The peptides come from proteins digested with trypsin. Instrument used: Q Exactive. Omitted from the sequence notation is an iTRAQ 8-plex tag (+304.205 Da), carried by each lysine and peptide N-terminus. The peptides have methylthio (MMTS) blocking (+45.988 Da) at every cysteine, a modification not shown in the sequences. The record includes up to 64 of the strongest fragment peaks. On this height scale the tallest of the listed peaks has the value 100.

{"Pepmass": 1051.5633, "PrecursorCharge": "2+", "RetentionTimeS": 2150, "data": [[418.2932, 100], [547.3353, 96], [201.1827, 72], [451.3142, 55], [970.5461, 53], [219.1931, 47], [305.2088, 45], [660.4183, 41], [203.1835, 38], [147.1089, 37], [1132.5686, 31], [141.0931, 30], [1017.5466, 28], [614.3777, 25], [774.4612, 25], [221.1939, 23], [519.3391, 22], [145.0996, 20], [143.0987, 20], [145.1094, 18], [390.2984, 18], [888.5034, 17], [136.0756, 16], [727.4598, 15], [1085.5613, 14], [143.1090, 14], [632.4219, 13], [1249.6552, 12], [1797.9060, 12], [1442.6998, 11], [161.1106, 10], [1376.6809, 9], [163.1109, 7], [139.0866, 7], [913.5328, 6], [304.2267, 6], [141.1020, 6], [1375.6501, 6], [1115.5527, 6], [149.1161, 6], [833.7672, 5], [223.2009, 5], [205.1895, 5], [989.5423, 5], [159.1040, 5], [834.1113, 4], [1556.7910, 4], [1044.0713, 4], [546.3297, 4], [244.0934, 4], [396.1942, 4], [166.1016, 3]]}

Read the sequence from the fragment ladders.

Precursor m/z 1051.5633, charge 2+, neutral mass 2101.112 Da.

y series, read from the C-terminus, starting from water plus a proton (19.018):
y1 451.3142: +432.2964 = K(+304.21)
y2 614.3777: +163.0635 = Y
y3 727.4598: +113.0821 = L/I
y 970.5461: +243.0863 = possibly D + Q, or E + N, or G + W
y 1085.5613: +115.0152 = perhaps D
y 1442.6998: +357.1385 = a stretch that the mass alone does not identify
Mass difference, last y ion to MH+: 659.42 = a stretch that the mass alone does not identify

b-ion ladder, read starting at the N-terminus, from a single proton (1.007):
b1 418.2932: +417.2859 = L/I with the terminal +304.21
b2 547.3353: +129.0421 = E
b3 660.4183: +113.0830 = L/I
b4 774.4612: +114.0429 = N
b5 888.5034: +114.0422 = N
b6 1017.5466: +129.0432 = E
b7 1132.5686: +115.0220 = perhaps D
b 1375.6501: +243.0815 = possibly D + Q, or E + N, or G + W
From the last b ion up to MH+ less water: 708.46 = a stretch that the mass alone does not identify

These steps get as far as LELNNE[115.0220][243.0815]LYK, leaving the gaps open. L = Leu or Ile.

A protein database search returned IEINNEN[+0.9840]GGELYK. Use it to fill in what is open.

N[+0.9840] accounts for the 115.0220 gap (calc. 115.027).
GGE accounts for the 243.0815 gap (calc. 243.086).
The peptide's calculated mass is 2101.115 Da.

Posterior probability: 0.99
Explained peaks:
* 136.0756 = Imm-Y
* 244.0934 = int(NE)
* 305.2088 = intact tag
* 390.2984 = a1
* 418.2932 = b1
* 451.3142 = y1
* 519.3391 = a2
* 547.3353 = b2
* 614.3777 = y2
* 632.4219 = a3
* 660.4183 = b3
* 727.4598 = y3
* 774.4612 = b4
* 888.5034 = b5
* 970.5461 = y6
* 1017.5466 = b6
* 1085.5613 = y7
* 1115.5527 = b7-NH3
* 1132.5686 = b7
* 1375.6501 = b10
* 1442.6998 = y10